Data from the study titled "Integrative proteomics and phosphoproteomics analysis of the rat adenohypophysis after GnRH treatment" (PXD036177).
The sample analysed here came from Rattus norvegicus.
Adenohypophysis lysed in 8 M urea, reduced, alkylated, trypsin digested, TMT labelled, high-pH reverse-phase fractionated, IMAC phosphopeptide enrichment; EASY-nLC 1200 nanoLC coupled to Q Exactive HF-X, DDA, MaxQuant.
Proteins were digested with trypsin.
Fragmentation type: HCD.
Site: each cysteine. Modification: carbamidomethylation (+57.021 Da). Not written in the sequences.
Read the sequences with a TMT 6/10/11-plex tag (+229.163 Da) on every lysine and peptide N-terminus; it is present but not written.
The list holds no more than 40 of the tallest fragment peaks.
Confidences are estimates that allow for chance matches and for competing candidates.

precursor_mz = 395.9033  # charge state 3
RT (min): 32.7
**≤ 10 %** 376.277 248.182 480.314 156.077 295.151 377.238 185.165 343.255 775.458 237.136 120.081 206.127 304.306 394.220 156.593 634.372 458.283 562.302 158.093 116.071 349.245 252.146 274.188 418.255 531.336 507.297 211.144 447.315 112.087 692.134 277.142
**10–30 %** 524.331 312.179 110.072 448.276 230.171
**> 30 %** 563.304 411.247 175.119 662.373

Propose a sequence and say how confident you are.
FADVIVHR - very strong, 99%

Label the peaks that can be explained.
[(110.072, "immonium H"), (112.087, "immonium R-NH3"), (120.081, "immonium F"), (156.593, "y(2)^2"), (158.093, "y(1)-NH3"), (175.119, "y(1)"), (206.127, "y(3)^2"), (230.171, "whole tag"), (237.136, "internal-VH"), (295.151, "y(2)-NH3"), (312.179, "y(2)"), (349.245, "a(1)"), (377.238, "b(1)"), (394.220, "y(3)-NH3"), (411.247, "y(3)"), (448.276, "b(2)"), (524.331, "y(4)"), (563.304, "b(3)"), (662.373, "b(4)"), (775.458, "b(5)")]

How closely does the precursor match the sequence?
Error +1.0 ppm vs. calculated m/z 395.9029.

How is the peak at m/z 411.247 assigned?
The peak at m/z 411.247 is assigned to y(3), which represents the last 3 residues (VHR), charge 1+.